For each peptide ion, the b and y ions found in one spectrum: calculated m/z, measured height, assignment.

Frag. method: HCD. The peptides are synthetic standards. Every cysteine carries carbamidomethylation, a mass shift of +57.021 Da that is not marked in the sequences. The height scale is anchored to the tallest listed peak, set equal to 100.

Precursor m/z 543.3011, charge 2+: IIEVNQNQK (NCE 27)
147.113 2 y1+
227.175 33 b2+
275.171 1 y2+
316.162 1 y5++
356.218 13 b3+
365.696 1 y6++
389.214 5 y3+
430.217 2 y7++
455.286 2 b4+
486.759 6 y8++
517.273 4 y4+
569.329 1 b5+
631.316 20 y5+
697.388 1 b6+
730.384 27 y6+
811.431 1 b7+
859.427 100 y7+
939.489 1 b8+
972.511 12 y8+

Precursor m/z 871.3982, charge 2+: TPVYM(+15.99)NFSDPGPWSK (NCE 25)
147.113 2 y1+
199.108 4 b2+
234.145 6 y2+
298.176 13 b3+
420.224 1 y3+
461.239 7 b4+
517.277 4 y4+
574.298 2 y5+
608.275 6 b5+
641.282 2 y11++
671.351 100 y6+
722.318 3 b6+
722.814 5 y12++
772.348 4 y13++
786.378 5 y7+
820.874 13 y14++
869.386 6 b7+
873.410 10 y8+
956.418 3 b8+
1020.479 6 y9+
1071.445 57 b9+
1134.521 11 y10+
1225.519 2 b11+
1281.557 7 y11+
1444.620 8 y12+
1508.651 1 b13+
1543.689 2 y13+

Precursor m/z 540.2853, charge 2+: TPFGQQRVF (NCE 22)
166.086 10 y1+
199.108 21 b2+
265.155 4 y2+
339.190 1 y5++
346.176 17 b3+
403.198 6 b4+
408.212 13 b7++
421.256 8 y3+
441.235 56 y7++
457.746 69 b8++
489.761 100 y8++
549.314 15 y4+
659.315 3 b6+
677.373 12 y5+
734.394 54 y6+
815.416 4 b7+
881.463 48 y7+
914.484 4 b8+
978.516 4 y8+

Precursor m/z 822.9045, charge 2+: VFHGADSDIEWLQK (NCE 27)
147.113 7 y1+
247.144 2 b2+
275.171 9 y2+
384.203 26 b3+
388.255 9 y3+
441.224 7 b4+
512.262 6 b5+
574.335 10 y4+
627.289 7 b6+
629.280 3 b11++
685.822 1 b12++
699.836 100 y12++
703.377 4 y5+
714.321 1 b7+
773.370 13 y13++
816.461 5 y6+
829.348 6 b8+
931.488 2 y7+
942.432 4 b9+
1018.520 7 y8+
1071.474 13 b10+
1133.547 7 y9+
1204.584 6 y10+
1257.553 8 b11+
1261.606 31 y11+
1370.638 9 b12+
1398.665 4 y12+
1498.696 2 b13+

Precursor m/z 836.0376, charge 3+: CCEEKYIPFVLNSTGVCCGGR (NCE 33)
175.119 47 y1+
289.162 18 y3+
321.069 30 b2+
449.193 21 y4+
540.728 17 b8++
609.223 61 y5+
765.313 79 y7+
866.361 66 y8+
870.312 24 b6+
953.393 53 y9+
983.396 64 b7+
1067.436 100 y10+
1180.520 57 y11+
1227.517 24 b9+
1279.588 25 y12+
1326.586 30 b10+

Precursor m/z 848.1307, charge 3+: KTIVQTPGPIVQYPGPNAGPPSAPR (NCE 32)
175.119 12 y1+
272.172 9 y2+
312.677 5 y6++
343.209 5 y3+
461.771 10 b9++
482.254 16 y10++
518.313 8 b10++
527.294 16 y5+
559.291 44 y12++
624.346 23 y6+
640.823 12 y13++
671.409 16 b6+
681.368 23 y7+
752.405 14 y8+
825.483 13 b8+
866.448 6 y9+
963.501 10 y10+
1020.522 17 y11+
1035.620 11 b10+
1117.575 100 y12+
1134.688 5 b11+
1262.747 5 b12+
1280.638 12 y13+
1408.697 4 y14+
1425.810 5 b13+

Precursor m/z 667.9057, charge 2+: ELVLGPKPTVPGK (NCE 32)
147.113 14 y1+
204.134 19 y2+
243.134 37 b2+
301.187 100 y3+
342.202 19 b3+
400.255 2 y4+
440.766 5 y9++
455.286 2 b4+
497.308 9 y10++
512.308 1 b5+
546.842 9 y11++
598.356 12 y6+
603.384 1 y12++
726.451 1 y7+
737.456 1 b7+
823.504 10 y8+
880.525 21 y9+
935.556 3 b9+
993.609 15 y10+
1034.625 23 b10+
1092.678 4 y11+
1188.699 2 b12+

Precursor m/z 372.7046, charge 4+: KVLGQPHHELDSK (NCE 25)
147.113 15 y1+
228.171 9 b2+
234.145 83 y2+
321.495 20 y8+++
341.255 9 b3+
349.172 28 y3+
364.682 13 y6++
398.276 30 b4+
418.891 9 b11+++
433.212 32 y7++
462.256 10 y4+
481.738 100 y8++
513.778 9 b9++
574.278 44 y10++
591.298 13 y5+
627.833 8 b11++
630.820 17 y11++
728.357 17 y6+